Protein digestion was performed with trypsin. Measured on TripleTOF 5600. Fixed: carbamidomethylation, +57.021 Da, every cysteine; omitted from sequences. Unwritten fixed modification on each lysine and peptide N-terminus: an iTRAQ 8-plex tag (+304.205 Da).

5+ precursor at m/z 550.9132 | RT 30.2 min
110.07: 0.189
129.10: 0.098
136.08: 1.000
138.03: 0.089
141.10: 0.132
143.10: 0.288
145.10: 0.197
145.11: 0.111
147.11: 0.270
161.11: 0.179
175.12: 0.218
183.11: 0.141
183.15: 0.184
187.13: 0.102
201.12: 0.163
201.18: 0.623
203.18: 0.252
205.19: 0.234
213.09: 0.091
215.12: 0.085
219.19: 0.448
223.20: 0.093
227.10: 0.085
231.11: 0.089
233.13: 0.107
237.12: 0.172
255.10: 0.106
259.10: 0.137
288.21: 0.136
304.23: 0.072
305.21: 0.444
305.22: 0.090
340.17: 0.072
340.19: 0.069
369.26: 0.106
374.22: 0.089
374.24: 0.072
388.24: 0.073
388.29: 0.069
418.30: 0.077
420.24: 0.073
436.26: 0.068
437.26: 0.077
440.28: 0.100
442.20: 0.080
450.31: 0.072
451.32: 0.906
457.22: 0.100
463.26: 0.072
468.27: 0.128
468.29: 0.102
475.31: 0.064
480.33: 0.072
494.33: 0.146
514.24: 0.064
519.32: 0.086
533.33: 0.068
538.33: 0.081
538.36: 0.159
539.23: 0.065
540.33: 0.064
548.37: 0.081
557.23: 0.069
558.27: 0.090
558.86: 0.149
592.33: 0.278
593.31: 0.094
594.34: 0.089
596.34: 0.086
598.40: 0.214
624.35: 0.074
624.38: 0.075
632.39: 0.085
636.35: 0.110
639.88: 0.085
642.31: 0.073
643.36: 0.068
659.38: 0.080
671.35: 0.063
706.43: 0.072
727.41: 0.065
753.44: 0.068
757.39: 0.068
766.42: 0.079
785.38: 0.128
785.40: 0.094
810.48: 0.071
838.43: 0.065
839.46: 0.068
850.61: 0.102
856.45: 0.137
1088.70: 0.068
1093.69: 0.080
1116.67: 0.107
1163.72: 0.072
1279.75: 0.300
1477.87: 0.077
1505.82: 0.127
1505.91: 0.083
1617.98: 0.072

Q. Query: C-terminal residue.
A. Lysine, i.e. K.

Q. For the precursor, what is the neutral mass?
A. It comes to 2749.530 Da, via (m/z − 1.00728) × 5.

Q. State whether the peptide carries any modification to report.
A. Modifications to report: none.

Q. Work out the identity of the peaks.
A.
m/z 451.32: y1 +K
m/z 598.40: y2 +F
m/z 369.26: b1^2+ +K
m/z 850.61: b2 +I
m/z 494.33: b3^2+ +H
m/z 558.86: b4^2+ +E
m/z 1279.75: b5 +Y
m/z 753.44: b7^2+ +PE
m/z 839.46: y4-17
m/z 727.41: y9-18^2+
m/z 110.07: imm H
m/z 136.08: imm Y

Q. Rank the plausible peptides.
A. KIHEYPELLYEEFK, confident

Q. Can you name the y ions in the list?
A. y1 and y2.

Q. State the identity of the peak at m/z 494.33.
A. The peak at m/z 494.33 belongs to b3^2+, i.e. the first 3 residues (KIH), charge 2+.